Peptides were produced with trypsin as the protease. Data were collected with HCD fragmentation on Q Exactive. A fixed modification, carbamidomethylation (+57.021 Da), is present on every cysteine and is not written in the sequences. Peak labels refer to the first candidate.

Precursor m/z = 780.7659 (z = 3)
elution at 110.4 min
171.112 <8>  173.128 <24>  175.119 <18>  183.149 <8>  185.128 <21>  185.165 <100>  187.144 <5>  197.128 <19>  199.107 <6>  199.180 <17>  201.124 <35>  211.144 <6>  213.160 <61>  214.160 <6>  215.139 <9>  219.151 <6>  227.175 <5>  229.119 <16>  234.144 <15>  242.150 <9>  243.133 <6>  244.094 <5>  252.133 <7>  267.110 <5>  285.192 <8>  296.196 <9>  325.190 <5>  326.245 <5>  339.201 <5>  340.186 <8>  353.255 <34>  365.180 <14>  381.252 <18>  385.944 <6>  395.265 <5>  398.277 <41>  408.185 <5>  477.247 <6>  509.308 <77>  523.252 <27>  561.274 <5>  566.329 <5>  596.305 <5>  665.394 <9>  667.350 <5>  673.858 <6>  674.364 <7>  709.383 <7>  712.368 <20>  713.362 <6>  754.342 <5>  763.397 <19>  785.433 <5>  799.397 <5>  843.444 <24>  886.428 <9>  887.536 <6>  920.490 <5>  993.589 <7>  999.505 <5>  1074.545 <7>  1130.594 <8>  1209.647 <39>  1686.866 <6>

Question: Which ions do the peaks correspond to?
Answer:
234.144 → y2+ +SK
712.368 → y6+
799.397 → y7+ +S
886.428 → y8+ +S
999.505 → y9+ +I
1209.647 → y11+ +PL
673.858 → y12++ +H
843.444 → y15++ +PLE
213.160 → b2+ +LV
326.245 → b3+ +L
566.329 → b10++
395.265 → b4-H2O+
185.165 → a2+
340.186 → internal LEP
477.247 → internal PLEH
674.364 → y12++ 13C

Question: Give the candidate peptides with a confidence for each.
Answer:
* LVLSLEPLEHPLISSPSFFSK: almost certain, 99%

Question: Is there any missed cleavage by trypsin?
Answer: There are none.

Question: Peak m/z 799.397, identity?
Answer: m/z 799.397 = y7+; the last 7 residues (SPSFFSK), charge 1+.

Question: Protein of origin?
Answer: Telomere-associated protein RIF1 (RIF1, Q5UIP0), residues 453 to 473.

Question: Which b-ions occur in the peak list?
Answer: b2, b3 and b10.